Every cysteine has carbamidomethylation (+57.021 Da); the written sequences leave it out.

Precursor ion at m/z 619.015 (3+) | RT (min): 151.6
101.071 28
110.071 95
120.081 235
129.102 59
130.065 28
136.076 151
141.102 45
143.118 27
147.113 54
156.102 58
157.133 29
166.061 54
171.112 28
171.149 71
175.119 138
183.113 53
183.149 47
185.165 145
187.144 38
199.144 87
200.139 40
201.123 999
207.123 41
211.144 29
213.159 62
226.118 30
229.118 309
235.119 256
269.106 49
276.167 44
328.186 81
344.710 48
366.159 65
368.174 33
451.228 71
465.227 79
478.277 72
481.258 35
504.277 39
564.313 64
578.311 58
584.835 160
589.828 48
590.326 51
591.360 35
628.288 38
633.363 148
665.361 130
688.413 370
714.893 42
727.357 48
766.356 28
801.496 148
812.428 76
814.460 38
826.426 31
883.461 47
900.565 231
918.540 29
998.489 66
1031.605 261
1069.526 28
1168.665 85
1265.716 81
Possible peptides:
#1 DVVIYPHMVIPLFVGR, probability 98%
Elemental formula: C89H139N21O20S; Matched intensity: 41%; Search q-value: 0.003; Observed mass: 1854.023 Da
Labelled peaks:
y1 175.119
y4 478.277
y5 591.360
y6 688.413
y6++ 344.710
y7 801.496
y8 900.565
y9 1031.605
y10 1168.665
y10++ 584.835
y11 1265.716
y11++ 633.363
y12++ 714.893
int PHM 366.159
int HMV 368.174
int PHMV 465.227
int HMVI 481.258
int PHMVI 578.311
imm H 110.071
imm F 120.081
imm Y 136.076

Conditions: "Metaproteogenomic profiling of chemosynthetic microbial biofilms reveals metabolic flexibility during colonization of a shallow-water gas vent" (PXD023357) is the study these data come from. Recorded for this sample: organism: microbial mat metagenome (Epsilon- and Gammaproteobacteria); material: filamentous microbial biofilm; setting: shallow-water marine gas vent, about 3 m depth; extract: total protein, Laemmli buffer and urea, in-gel trypsin digest; method: label-free nanoLC-MS/MS, C18, Q Exactive HF, data-dependent acquisition. Protease used: trypsin.